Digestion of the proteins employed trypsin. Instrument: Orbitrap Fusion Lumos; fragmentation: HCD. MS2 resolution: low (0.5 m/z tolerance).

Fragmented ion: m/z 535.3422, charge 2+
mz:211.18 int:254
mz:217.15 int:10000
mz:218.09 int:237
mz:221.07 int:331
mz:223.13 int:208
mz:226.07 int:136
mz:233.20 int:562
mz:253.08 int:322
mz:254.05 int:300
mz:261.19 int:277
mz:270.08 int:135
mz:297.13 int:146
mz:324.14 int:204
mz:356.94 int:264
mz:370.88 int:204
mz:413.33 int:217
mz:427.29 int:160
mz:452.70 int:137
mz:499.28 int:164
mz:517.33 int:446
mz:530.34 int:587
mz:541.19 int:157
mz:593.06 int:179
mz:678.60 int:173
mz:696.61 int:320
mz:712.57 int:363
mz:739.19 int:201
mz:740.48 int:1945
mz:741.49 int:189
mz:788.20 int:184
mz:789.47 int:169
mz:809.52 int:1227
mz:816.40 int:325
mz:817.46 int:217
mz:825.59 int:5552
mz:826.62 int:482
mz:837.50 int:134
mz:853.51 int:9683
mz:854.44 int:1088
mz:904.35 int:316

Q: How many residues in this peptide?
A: Residue count: 9.

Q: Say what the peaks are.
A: y2 at 217.15, y7 at 809.52, b2 at 261.19, b4 at 530.34, b6 at 740.48, b7 at 853.51, a2 at 233.20, a6 at 712.57, a7 at 825.59, b6 M+1 at 741.49, b7 M+1 at 854.44

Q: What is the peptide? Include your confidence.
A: FLLRPLIPT (near certain, 99%)